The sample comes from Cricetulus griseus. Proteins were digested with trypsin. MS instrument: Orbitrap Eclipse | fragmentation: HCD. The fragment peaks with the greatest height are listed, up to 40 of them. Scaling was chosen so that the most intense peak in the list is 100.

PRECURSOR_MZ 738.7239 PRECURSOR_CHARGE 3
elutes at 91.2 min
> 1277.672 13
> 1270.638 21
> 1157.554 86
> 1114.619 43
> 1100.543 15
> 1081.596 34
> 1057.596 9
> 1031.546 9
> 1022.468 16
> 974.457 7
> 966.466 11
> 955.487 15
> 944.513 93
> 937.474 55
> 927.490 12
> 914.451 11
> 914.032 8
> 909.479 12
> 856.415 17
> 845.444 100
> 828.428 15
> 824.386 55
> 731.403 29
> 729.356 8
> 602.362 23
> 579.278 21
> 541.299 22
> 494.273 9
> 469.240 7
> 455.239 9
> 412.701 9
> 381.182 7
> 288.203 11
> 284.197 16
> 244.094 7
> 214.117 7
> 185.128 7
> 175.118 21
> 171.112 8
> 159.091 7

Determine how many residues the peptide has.
Its length is 21 residues.

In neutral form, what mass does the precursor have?
2213.150 Da, calculated as (m/z − 1.00728) × 3.

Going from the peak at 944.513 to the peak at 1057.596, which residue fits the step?
With a residue mass of 113.084, leucine or isoleucine (L/I) matches the gap of 113.083.

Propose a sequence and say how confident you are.
VGSHITGGDIYGIVNENSLIR, fairly confident

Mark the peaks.
845.444 y7+ | 944.513 y8+ | 1157.554 b12+ | 824.386 b9+ | 937.474 b10+ | 1114.619 y10+ | 731.403 y6+ | 602.362 y5+ | 579.278 b12++ | 175.118 y1+ | 1270.638 b13+ | 828.428 y7-NH3+ | 1100.543 b11+ | 1277.672 y11+ | 927.490 y8-NH3+ | 909.479 a10+ | 288.203 y2+ | 494.273 b5+ | 1057.596 y9+ | 412.701 b9++ | 171.112 internal GI | 469.240 b10++ | 244.094 internal NE | 381.182 b4+ | 214.117 internal VN

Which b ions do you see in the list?
b4, b5, b9, b10, b11, b12 and b13.